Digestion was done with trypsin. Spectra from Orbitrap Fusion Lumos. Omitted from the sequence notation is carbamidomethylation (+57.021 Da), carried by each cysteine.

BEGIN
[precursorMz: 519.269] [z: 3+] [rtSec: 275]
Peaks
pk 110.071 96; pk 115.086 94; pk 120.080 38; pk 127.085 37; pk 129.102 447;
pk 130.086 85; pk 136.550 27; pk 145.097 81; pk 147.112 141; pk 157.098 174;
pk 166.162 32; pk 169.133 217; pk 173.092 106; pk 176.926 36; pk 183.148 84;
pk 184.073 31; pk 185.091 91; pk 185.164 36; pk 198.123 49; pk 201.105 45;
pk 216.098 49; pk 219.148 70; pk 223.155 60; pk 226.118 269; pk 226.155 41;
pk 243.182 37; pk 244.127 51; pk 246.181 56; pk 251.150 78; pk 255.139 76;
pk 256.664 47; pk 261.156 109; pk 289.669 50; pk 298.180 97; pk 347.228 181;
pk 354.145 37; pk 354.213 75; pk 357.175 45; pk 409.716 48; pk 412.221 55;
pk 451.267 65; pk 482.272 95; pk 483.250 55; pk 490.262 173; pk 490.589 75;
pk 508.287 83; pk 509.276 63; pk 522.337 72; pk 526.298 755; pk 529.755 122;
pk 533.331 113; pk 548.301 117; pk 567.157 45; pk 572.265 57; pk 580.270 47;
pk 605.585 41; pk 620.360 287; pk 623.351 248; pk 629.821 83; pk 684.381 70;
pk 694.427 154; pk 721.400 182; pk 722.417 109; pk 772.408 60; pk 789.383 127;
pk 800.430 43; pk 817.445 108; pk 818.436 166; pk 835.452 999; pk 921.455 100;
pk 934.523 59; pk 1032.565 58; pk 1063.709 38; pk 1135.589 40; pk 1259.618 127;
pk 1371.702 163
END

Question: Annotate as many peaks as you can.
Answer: 129.10 y1-H2O+, 157.10 a2+, 1371.70 y12+, 147.11 y1+, 529.76 y9++, 548.30 y5+, 261.16 y2+, 921.46 y8+, 298.18 b3+, 110.07 H immonium, 185.09 b2+, 130.09 y1-NH3+, 629.82 y11++, 244.13 y2-NH3+, 580.27 y10++

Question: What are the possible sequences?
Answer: SPIVTHCNVSTVNK
Chance of being right: 99%
Runners-up: nothing close

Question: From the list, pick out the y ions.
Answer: y1, y2, y5, y8, y9, y10, y11 and y12.

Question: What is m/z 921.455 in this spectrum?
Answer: m/z 921.455, ion y8+, the last 8 residues (CNVSTVNK), charge 1+.

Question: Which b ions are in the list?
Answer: b2 and b3.

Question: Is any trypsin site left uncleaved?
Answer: No, none.